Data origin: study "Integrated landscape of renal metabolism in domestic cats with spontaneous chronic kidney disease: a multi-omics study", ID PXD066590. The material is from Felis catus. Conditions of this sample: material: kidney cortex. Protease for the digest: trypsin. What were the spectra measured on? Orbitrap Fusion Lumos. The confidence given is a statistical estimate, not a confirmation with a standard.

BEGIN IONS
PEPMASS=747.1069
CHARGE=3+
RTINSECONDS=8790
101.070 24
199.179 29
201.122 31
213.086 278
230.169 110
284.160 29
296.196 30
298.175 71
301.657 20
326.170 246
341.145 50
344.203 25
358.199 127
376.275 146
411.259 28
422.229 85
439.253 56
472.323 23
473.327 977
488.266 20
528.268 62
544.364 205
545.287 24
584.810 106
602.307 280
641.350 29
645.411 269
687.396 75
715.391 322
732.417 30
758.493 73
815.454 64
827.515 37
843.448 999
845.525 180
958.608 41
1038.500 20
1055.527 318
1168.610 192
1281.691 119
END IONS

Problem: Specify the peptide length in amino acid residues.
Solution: Residue count: 18.

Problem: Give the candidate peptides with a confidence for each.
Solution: [TMT6plex]-GNSGGIQPDLLISLTAPK[TMT6plex]
P(correct): 0.99

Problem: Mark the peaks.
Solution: 376.28 (y1+), 473.33 (y2+), 544.36 (y3+), 645.41 (y4+), 758.49 (y5+), 845.53 (y6+), 958.61 (y7+), 488.27 (b3+), 545.29 (b4+), 602.31 (b5+), 715.39 (b6+), 843.45 (b7+), 1055.53 (b9+), 1168.61 (b10+), 1281.69 (b11+), 827.52 (y6-H2O+), 1038.50 (b9-NH3+), 687.40 (a6+), 815.45 (a7+), 201.12 (int(IS)), 213.09 (int(PD)), 326.17 (int(PDL)), 341.15 (int(QPD)), 439.25 (int(PDLL)), 101.07 (Imm-Q), 230.17 (tag ion)

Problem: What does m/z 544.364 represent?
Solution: The ion at m/z 544.364 is y3+, corresponding to the last 3 residues (APK), charge 1+.

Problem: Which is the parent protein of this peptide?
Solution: NAD(P)H-hydrate epimerase (NAXE, A0ABI7X5R1), residues 341 to 358.

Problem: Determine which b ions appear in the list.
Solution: b3, b4, b5, b6, b7, b9, b10 and b11.